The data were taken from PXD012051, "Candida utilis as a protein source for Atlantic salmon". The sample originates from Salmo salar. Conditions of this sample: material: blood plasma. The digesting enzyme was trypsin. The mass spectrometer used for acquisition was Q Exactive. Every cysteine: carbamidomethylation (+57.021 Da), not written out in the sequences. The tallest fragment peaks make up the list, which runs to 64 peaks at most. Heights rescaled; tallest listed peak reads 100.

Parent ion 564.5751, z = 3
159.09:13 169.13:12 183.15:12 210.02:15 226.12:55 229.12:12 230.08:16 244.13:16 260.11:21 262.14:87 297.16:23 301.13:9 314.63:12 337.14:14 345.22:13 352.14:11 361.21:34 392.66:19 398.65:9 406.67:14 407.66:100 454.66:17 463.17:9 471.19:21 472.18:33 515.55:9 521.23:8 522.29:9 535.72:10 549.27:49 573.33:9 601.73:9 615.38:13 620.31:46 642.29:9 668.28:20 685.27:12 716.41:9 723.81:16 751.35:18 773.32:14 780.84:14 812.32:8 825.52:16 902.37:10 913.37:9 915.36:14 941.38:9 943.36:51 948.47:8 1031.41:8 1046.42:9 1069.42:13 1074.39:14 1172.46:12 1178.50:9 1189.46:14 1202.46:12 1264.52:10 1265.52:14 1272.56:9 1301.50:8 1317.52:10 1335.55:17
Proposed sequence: MPQASFQEMAGMVDK with a sodium ion in place of a proton (+21.982 Da); the site is not settled
Estimated confidence: 90%
Close rivals: -
Taxon: Salmo salar
Precursor neutral mass: 1690.703 Da
Assigned peaks:
159.09 13 none
169.13 12 none
183.15 12 none
210.02 15 none
226.12 55 none
229.12 12 none
230.08 16 none
244.13 16 y2-H2O
260.11 21 int(MAG)
262.14 87 y2
297.16 23 int(PQA)
301.13 9 none
314.63 12 none
337.14 14 none
345.22 13 none
352.14 11 none
361.21 34 y3
392.66 19 none
398.65 9 none
406.67 14 none
407.66 100 none
454.66 17 none
463.17 9 none
471.19 21 none
472.18 33 none
515.55 9 none
521.23 8 none
522.29 9 none
535.72 10 none
549.27 49 y5
573.33 9 none
601.73 9 none
615.38 13 none
620.31 46 y6
642.29 9 none
668.28 20 y12^2+
685.27 12 none
716.41 9 none
723.81 16 y13-NH3^2+
751.35 18 y7
773.32 14 b7-NH3
780.84 14 y14^2+
812.32 8 none
825.52 16 none
902.37 10 y8
913.37 9 none
915.36 14 none
941.38 9 b8
943.36 51 none
948.47 8 none
1031.41 8 none
1046.42 9 none
1069.42 13 none
1074.39 14 none
1172.46 12 none
1178.50 9 none
1189.46 14 none
1202.46 12 none
1264.52 10 y11
1265.52 14 y11 iso1
1272.56 9 none
1301.50 8 none
1317.52 10 none
1335.55 17 y12